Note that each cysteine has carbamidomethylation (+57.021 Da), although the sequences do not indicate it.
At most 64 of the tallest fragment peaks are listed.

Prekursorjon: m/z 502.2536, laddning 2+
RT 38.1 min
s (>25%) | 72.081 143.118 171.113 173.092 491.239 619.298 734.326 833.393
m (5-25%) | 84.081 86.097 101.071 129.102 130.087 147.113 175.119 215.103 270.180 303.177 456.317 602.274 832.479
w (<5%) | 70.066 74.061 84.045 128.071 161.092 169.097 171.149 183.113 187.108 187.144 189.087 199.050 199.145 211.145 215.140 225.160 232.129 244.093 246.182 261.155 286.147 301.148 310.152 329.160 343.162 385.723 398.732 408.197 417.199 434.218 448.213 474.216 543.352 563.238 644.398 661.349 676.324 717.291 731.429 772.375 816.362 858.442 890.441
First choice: AVVDQGMQR (prob. 99%)
Theoretical neutral mass: 1002.4917 Da
Precursor mass error: +1.0 ppm
Stretches of unproven order: A1-V2
Peak identities: 175.119 -> y(1) | 303.177 -> y(2) | 434.218 -> y(3) | 491.239 -> y(4) | 619.298 -> y(5) | 310.152 -> y(5)²⁺ | 734.326 -> y(6) | 833.393 -> y(7) | 417.199 -> y(7)²⁺ | 171.113 -> b(2) | 270.180 -> b(3) | 286.147 -> y(2)-NH3 | 474.216 -> y(4)-NH3 | 602.274 -> y(5)-NH3 | 717.291 -> y(6)-NH3 | 816.362 -> y(7)-NH3 | 408.197 -> y(7)-H2O²⁺ | 143.118 -> a(2) | 171.149 -> internal-VV-CO | 187.108 -> internal-VD-CO | 199.145 -> internal-VV | 215.103 -> internal-VD | 244.093 -> internal-DQ | 343.162 -> internal-VDQ | 72.081 -> imm(V) | 84.045 -> imm(Q-NH3) | 101.071 -> imm(Q)

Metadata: The material is from Arabidopsis thaliana. Conditions of this sample: strain: Col-0; material: flower buds. Cleaved with trypsin. Instrument for these spectra: Q Exactive.